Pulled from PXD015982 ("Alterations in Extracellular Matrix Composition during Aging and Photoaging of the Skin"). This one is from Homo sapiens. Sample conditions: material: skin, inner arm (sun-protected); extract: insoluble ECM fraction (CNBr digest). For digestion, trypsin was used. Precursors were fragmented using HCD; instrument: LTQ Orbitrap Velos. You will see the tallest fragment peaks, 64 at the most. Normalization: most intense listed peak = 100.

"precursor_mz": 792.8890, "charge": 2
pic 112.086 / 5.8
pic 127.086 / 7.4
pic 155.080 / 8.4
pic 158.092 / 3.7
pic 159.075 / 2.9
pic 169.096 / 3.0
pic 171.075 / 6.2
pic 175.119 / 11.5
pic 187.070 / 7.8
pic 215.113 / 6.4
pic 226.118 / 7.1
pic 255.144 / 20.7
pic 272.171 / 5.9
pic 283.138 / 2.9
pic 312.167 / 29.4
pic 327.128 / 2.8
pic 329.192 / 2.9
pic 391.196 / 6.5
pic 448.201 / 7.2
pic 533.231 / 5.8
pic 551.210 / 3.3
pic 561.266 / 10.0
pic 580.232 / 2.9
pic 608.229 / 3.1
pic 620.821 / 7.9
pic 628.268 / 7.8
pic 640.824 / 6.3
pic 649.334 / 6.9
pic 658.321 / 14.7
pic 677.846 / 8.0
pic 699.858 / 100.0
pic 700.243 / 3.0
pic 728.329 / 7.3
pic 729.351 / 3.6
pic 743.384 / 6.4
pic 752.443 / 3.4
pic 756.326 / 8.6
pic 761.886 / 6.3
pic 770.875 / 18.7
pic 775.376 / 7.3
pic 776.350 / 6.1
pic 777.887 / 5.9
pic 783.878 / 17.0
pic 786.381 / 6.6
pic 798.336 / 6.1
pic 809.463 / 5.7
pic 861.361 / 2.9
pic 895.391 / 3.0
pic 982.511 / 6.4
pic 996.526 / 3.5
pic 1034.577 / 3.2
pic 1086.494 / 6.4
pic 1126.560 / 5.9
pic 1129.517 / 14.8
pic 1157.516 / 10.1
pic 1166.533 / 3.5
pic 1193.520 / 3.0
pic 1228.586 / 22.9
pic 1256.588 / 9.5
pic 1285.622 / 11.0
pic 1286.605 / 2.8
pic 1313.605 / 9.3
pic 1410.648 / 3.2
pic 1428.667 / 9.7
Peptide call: unknown
Precursor neutral mass: 1583.763 Da